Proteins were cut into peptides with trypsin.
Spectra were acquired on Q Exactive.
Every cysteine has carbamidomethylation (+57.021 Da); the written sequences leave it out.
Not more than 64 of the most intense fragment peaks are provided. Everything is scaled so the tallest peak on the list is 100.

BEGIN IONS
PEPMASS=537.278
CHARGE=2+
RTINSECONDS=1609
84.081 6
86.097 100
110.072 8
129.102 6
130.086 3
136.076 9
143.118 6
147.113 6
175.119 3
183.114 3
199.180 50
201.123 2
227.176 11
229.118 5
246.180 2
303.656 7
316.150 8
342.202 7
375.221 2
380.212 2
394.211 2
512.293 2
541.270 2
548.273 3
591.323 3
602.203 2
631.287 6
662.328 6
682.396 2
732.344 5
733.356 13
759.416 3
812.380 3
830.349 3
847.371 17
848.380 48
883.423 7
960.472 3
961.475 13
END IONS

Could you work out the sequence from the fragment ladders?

Neutral precursor mass: 1072.541 Da, from m/z 537.278 at charge 2+.

y ions in order from the C-terminus, measured from water plus a proton (19.018):
y1 147.113: +128.095 = K
y2 246.180: +99.067 = V
y3 375.221: +129.041 = E
y 732.344: +357.123 = a stretch that the mass alone does not identify
y 847.371: +115.027 = D
y 960.472: +113.101 = L/I
Delta mass, final y ion to intact peptide (MH+): 113.08 = L/I

b series read N-terminus first; origin at a proton (1.007):
b2 227.176: +226.169 = perhaps L/I + L/I
b3 342.202: +115.026 = D

These singly charged ions give only part of the sequence: LLD{357.123}EVK. I and L are not distinguished.

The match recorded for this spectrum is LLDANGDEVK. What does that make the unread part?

ANGD weighs 357.128, for the gap of 357.123.
The whole peptide comes to 1072.540 Da, against 1072.541 measured.

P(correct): 0.99
Peak annotations: K-NH3 immonium at 84.081; L/I immonium at 86.097; y1-H2O at 129.102; y1-NH3 at 130.086; y1 at 147.113; a2 at 199.180; LD-CO internal at 201.123; b2 at 227.176; LD internal at 229.118; y2 at 246.180; b3 at 342.202; y3 at 375.221; y7 at 732.344; y8-NH3 at 830.349; y8 at 847.371; y9 at 960.472